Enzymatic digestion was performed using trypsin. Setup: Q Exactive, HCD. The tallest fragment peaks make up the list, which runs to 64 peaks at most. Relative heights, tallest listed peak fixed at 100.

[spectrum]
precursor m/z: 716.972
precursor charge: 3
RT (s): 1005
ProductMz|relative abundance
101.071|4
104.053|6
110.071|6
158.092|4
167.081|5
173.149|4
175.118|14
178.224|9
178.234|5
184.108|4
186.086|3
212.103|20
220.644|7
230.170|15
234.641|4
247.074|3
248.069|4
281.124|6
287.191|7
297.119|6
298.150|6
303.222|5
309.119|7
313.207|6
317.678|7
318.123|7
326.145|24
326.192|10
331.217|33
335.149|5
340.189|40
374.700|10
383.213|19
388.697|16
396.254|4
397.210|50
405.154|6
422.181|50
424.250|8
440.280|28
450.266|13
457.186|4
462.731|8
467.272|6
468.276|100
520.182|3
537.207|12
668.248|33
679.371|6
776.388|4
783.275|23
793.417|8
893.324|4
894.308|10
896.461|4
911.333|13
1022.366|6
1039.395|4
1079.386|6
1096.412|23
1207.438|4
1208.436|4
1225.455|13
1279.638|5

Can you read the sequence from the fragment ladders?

The 3+ precursor at m/z 716.972 corresponds to a neutral mass of 2147.894 Da.

In the y series, reading runs from the C-terminus and begins at water plus a proton (19.018):
y1 175.118: +156.100 = R
y2 335.149: +160.031 = C(+57.02)
y3 422.181: +87.032 = S
y4 537.207: +115.026 = D
y5 668.248: +131.041 = M
y6 783.275: +115.027 = D
y7 911.333: +128.058 = Q
y8 1039.395: +128.062 = Q
y9 1096.412: +57.017 = G
y10 1225.455: +129.043 = E
Last y ion to whole peptide (MH+): 923.45 = an unresolved gap

Starting from a proton (1.007), the b series reads from the N-terminus:
b1 331.217: +330.210 = T with the terminal +229.16
b2 468.276: +137.059 = H
b4 679.371: +211.095 = a gap consistent with N + P
b5 793.417: +114.046 = N

Given the precursor mass, the b ion at 793.417 and the y ion at 1225.455 break bonds that are 131.04 apart: M

From these steps alone: (+229.16)-TH{211.095}NMEGQQDMDSC(+57.02)R.

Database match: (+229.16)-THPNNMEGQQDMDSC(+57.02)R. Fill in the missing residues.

- PN: calculated 211.096, observed 211.095
The whole peptide comes to 2147.899 Da, against 2147.894 measured.

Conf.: 99%
Ion assignments:
imm. Q	101.071
imm. M	104.053
imm. H	110.071
y1-17	158.092
y1	175.118
int(PN-28)	184.108
int(GQ)	186.086
int(PN)	212.103
cleaved tag	230.170
b2^2	234.641
int(DM)	247.074
int(SC(+57.02))	248.069
a1	303.222
y2-17	318.123
int(PNN)	326.145
b1	331.217
y2	335.149
b4^2	340.189
b5-17^2	388.697
b5^2	397.210
y3-17	405.154
y3	422.181
a2	440.280
b2-18	450.266
int(PNNM)	457.186
b6^2	462.731
b2	468.276
y4-17	520.182
y4	537.207
y5	668.248
b4	679.371
b5-17	776.388
y6	783.275
b5	793.417
y7-18	893.324
y7-17	894.308
y7	911.333
y8-17	1022.366
y8	1039.395
y9-17	1079.386
y9	1096.412
y10-18	1207.438
y10-17	1208.436
y10	1225.455